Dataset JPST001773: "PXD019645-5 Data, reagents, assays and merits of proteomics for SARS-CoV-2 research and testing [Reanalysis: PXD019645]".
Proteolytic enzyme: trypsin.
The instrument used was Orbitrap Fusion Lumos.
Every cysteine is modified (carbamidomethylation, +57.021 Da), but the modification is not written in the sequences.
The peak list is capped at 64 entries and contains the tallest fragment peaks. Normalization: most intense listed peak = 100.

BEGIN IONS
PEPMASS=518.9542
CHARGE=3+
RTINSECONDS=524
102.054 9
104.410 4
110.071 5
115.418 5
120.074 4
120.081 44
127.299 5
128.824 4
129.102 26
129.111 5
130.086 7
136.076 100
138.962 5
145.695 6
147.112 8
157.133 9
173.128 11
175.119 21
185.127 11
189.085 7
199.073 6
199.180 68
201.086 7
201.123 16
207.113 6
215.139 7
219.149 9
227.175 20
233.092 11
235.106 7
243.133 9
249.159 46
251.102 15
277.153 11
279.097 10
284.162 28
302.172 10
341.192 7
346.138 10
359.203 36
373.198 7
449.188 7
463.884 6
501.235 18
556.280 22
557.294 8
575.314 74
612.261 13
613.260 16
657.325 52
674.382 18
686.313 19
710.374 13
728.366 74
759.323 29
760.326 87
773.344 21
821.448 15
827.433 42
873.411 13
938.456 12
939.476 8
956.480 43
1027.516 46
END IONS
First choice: ILTSLAEVATTNGHK (confident)
Elemental formula: C67H115N19O23
Order taken from the database: T3-L5, T11-N12, G13-H14
Peak identities: y1 = 147.112, y3 = 341.192, y5 = 556.280, y6 = 657.325, y7 = 728.366, y8 = 827.433, y9 = 956.480, y10 = 1027.516, b2 = 227.175, y1-18 = 129.102, y1-17 = 130.086, a2 = 199.180, LTS-18 internal = 284.162, LTS internal = 302.172, E immonium = 102.054, H immonium = 110.071